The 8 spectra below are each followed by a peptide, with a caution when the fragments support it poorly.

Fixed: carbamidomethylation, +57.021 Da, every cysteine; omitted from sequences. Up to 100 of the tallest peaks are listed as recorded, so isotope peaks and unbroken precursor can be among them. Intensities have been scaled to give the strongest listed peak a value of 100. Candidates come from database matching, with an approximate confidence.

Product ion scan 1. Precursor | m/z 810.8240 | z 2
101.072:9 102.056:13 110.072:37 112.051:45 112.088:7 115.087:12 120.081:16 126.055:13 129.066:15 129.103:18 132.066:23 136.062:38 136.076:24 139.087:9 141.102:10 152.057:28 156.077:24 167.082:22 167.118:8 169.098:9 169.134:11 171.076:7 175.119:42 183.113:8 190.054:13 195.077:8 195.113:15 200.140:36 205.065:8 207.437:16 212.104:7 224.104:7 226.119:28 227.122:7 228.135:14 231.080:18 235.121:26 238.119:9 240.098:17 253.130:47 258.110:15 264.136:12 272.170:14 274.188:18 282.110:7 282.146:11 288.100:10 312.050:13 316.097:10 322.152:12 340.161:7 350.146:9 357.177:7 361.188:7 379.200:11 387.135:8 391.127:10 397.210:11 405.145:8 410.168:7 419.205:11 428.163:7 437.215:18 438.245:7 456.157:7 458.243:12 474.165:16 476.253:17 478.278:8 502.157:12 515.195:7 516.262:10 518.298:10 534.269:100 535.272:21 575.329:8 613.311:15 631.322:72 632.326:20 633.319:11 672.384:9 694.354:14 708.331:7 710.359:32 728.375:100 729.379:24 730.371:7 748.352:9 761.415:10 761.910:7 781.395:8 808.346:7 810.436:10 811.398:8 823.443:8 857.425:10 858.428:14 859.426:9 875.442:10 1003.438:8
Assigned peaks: 102.056 immonium E; 112.088 immonium R-NH3; 136.076 immonium Y; 175.119 y1; 200.140 a2; 228.135 b2; 357.177 b3; 518.298 y4; 633.319 y5; 748.352 y6; 1003.438 y9-H3PO4
Proposed peptides:
- NIEYAS(+79.97)DDDELTR	0.80
- NIEY(+79.97)ASDDDELTR	0.10

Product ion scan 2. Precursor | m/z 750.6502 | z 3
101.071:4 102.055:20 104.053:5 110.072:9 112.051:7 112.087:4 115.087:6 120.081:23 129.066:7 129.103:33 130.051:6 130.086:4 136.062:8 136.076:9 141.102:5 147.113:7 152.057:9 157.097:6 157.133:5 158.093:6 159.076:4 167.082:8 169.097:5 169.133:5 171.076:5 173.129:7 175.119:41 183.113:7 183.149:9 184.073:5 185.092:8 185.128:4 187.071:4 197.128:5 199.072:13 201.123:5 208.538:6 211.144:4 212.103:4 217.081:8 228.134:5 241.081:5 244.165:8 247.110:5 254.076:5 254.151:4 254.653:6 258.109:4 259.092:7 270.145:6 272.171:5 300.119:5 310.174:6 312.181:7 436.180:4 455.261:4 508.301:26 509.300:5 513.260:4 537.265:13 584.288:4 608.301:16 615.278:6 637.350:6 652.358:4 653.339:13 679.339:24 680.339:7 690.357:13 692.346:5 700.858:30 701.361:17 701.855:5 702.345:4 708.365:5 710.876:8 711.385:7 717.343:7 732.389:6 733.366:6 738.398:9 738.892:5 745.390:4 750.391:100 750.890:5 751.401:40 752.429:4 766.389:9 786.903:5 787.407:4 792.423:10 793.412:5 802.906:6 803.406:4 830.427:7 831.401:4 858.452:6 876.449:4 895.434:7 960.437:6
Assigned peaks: 102.055 immonium E; 110.072 immonium H; 112.087 immonium R-NH3; 158.093 y1-NH3; 175.119 y1; 211.144 b2-NH3; 254.653 y4^2; 310.174 y5-H2O^2; 312.181 y2; 508.301 y4; 509.300 y4+i; 637.350 y5; 702.345 b6; 766.389 y6; 895.434 y7; 960.437 b8
Proposed peptides:
- KVEEESEEVS(+79.97)EEEEPVHR	0.90

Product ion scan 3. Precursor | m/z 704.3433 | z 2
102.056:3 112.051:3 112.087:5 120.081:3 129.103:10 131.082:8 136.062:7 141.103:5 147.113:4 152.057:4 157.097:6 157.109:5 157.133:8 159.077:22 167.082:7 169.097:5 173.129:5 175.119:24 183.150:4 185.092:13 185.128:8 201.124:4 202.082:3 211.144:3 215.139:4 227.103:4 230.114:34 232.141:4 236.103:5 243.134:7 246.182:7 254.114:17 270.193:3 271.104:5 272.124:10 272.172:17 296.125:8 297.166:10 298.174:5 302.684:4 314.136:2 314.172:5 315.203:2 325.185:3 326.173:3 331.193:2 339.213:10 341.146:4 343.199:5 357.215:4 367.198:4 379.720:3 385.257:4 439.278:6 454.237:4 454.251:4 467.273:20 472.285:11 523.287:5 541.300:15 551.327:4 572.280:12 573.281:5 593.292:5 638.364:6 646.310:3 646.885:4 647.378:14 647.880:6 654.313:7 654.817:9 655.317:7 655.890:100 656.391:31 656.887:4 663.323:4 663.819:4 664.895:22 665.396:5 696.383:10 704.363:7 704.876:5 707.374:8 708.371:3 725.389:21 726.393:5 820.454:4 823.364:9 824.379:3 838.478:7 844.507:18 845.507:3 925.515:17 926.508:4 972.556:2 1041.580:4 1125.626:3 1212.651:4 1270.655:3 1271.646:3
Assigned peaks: 102.056 immonium E; 129.103 y1-H2O; 131.082 a2; 147.113 y1; 159.077 b2; 230.114 b3; 246.182 y2; 314.172 int(ALE); 315.203 a4; 325.185 b4-H2O; 326.173 int(PEV); 343.199 b4; 357.215 y3-H2O; 454.237 b5-H2O; 541.300 y5-H3PO4; 725.389 y7-H3PO4; 726.393 y7-H3PO4+i; 823.364 y7; 838.478 y8-H3PO4
Proposed peptides:
- SAALELPSS(+79.97)PEVK	0.90
- SAALELPS(+79.97)SPEVK	0.05

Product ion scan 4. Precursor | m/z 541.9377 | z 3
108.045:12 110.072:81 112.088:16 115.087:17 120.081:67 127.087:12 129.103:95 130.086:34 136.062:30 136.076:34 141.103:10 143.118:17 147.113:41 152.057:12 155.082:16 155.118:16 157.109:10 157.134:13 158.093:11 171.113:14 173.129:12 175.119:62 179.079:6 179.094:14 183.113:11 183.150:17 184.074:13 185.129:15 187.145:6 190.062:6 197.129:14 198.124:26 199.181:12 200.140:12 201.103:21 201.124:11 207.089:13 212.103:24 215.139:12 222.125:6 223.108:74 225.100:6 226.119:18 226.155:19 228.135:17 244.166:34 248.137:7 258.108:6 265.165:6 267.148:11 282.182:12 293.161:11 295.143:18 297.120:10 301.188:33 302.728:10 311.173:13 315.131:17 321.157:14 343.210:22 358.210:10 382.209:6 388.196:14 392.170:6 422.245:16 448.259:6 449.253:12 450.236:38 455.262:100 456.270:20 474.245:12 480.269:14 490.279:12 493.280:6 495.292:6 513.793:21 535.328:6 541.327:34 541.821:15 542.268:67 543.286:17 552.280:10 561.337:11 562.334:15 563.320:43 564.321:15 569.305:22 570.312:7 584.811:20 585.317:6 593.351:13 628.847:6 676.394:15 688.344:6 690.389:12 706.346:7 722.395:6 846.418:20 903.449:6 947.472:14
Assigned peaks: 110.072 immonium H; 112.088 immonium R-NH3; 157.109 y1-H2O; 158.093 y1-NH3; 175.119 y1; 343.210 y3; 422.245 y7^2; 480.269 y4; 593.351 y5; 628.847 y11^2
Proposed peptides:
- TS(+79.97)VLDQGHLIHPAR	0.70
- T(+79.97)SVLDQGHLIHPAR	0.20

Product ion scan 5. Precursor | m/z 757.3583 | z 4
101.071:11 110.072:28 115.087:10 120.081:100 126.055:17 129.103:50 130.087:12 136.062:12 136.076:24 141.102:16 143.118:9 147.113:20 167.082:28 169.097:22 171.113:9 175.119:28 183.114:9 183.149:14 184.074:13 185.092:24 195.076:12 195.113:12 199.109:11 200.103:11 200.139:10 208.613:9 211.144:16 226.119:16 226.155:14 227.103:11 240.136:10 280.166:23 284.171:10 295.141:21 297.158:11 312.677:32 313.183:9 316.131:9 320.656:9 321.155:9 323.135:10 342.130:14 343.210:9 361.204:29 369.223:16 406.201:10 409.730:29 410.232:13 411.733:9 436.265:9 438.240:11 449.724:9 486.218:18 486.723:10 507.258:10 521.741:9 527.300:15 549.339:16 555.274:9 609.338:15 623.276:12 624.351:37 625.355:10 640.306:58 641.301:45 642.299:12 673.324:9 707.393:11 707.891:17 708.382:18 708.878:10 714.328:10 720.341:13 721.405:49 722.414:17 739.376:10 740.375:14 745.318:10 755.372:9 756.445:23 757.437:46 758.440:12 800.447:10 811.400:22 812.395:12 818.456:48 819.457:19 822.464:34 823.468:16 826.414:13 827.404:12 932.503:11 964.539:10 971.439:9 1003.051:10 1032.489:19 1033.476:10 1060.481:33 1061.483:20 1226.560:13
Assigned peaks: 110.072 immonium H; 120.081 immonium F; 175.119 y1; 312.677 y6^2; 343.210 y3; 361.204 y7^2; 409.730 y8^2; 410.232 y8^2+i; 438.240 int(PPTAA); 486.218 b9-H3PO4^2; 486.723 b9-H3PO4^2+i; 521.741 b10-H3PO4^2; 527.300 y5; 624.351 y6; 625.355 y6+i; 721.405 y7; 722.414 y7+i; 800.447 y8-H2O; 818.456 y8; 819.457 y8+i; 932.503 y9; 971.439 b9-H3PO4; 1226.560 b12-H3PO4
Proposed peptides:
- HRDSASS(+79.97)FTAPSPPTAASFVNPPPPSPAR	0.20
- HRDS(+79.97)ASSFTAPSPPTAASFVNPPPPSPAR	0.20
- HRDSAS(+79.97)SFTAPSPPTAASFVNPPPPSPAR	0.20
- HRDSASSFTAPSPPTAAS(+79.97)FVNPPPPSPAR	0.10

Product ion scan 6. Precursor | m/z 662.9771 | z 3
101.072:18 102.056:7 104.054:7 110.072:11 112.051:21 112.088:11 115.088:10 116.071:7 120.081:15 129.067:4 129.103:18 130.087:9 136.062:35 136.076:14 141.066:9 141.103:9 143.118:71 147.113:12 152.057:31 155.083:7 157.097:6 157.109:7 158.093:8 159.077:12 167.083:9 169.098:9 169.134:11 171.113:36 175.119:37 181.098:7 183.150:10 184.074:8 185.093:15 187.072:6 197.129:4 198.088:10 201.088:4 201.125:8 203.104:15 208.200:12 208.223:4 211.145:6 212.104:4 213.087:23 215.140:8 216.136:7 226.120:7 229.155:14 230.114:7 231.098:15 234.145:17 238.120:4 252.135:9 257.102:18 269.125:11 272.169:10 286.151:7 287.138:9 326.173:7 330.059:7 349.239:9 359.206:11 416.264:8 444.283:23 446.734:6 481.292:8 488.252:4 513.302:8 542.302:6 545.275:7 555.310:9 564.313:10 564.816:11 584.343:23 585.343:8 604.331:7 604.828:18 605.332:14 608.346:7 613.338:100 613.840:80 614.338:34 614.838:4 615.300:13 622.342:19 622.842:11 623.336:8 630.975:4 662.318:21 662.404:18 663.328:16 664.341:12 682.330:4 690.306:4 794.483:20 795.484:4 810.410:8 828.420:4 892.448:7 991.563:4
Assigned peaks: 101.072 immonium Q; 102.056 immonium E; 129.103 y1-H2O; 130.087 y1-NH3; 143.118 a2; 147.113 y1; 171.113 b2; 216.136 y2-H2O; 234.145 y2; 269.125 int(GTQ-H2O); 287.138 int(GTQ); 444.283 y4; 446.734 y8^2; 488.252 y9-H3PO4^2; 513.302 y5-H3PO4; 545.275 y10-H3PO4^2; 584.343 y6-H3PO4; 585.343 y6-H3PO4+i; 794.483 y8-H3PO4; 795.484 y8-H3PO4+i; 892.448 y8
Proposed peptides:
- AVTEGTQLNT(+79.97)PLAS(+79.97)PLSK	0.98

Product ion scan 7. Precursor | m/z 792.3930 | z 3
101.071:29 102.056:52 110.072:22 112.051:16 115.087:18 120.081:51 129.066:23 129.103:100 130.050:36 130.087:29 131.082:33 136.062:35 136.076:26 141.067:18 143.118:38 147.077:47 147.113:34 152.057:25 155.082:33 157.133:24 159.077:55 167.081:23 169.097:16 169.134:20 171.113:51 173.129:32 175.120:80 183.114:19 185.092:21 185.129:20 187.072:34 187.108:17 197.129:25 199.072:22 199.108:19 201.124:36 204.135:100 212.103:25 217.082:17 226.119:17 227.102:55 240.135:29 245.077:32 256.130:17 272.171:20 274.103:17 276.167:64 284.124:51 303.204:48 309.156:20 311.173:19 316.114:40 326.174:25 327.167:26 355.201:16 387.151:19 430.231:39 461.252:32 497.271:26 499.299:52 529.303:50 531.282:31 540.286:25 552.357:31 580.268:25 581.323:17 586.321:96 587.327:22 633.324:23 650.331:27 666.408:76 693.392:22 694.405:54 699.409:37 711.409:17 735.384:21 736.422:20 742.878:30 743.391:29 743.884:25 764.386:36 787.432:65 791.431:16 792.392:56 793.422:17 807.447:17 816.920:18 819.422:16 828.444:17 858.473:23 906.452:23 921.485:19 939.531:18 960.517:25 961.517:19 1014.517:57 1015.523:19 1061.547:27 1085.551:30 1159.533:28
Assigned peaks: 101.071 a2; 102.056 immonium E; 129.066 b2; 129.103 y1-H2O; 130.087 y1-NH3; 147.113 y1; 187.108 y2-NH3; 204.135 y2; 212.103 b3-H2O; 284.124 int(GPE); 303.204 y3; 316.114 int(GEE); 326.174 int(PEV); 387.151 int(AGEE); 461.252 b11-H3PO4^2; 499.299 b5; 529.303 y5; 540.286 b13-H3PO4^2; 580.268 b13-H2O^2; 586.321 y6; 587.327 y6+i; 699.409 y7; 736.422 b8-H3PO4; 792.392 parent^3; 807.447 b9-H3PO4; 828.444 y8; 921.485 b11-H3PO4; 1014.517 y10; 1015.523 y10+i; 1085.551 y11; 1159.533 b13-H2O
Proposed peptides:
- AGTLRPGT(+79.97)AGGASLAGEELGPEVGK	0.95

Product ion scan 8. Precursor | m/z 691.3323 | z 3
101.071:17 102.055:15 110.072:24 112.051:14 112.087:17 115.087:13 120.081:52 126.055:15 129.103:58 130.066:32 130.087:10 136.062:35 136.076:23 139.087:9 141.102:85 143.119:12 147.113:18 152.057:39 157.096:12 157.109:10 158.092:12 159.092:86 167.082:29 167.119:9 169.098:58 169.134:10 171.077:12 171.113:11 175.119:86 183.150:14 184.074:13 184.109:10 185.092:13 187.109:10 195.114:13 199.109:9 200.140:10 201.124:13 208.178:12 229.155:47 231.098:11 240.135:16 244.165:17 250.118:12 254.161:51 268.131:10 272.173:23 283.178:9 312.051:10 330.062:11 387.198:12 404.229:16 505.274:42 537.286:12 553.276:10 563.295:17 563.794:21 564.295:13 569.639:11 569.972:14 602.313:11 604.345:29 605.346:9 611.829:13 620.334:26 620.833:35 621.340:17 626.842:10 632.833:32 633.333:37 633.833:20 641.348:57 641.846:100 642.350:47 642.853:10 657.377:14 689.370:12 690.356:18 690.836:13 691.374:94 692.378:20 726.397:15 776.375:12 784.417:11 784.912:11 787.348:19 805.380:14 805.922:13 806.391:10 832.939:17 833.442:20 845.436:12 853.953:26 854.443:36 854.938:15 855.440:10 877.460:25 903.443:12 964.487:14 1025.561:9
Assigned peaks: 112.087 immonium R-NH3; 157.109 y1-H2O; 158.092 y1-NH3; 159.092 immonium W; 175.119 y1; 254.161 b2; 387.198 y4-NH3; 404.229 y4; 505.274 y5; 604.345 y6; 605.346 y6+i; 877.460 y8; 964.487 y9
Proposed peptides:
- RPSLTST(+79.97)PSTSWSVTSAAR	0.25
- RPS(+79.97)LTSTPSTSWSVTSAAR	0.20
- RPSLTS(+79.97)TPSTSWSVTSAAR	0.20
- RPSLT(+79.97)STPSTSWSVTSAAR	0.15

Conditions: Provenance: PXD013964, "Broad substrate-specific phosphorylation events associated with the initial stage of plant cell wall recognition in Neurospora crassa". Origin (species): Neurospora crassa. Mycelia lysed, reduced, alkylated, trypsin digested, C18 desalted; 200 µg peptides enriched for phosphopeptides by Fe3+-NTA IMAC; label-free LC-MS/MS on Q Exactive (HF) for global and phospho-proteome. Digest: trypsin.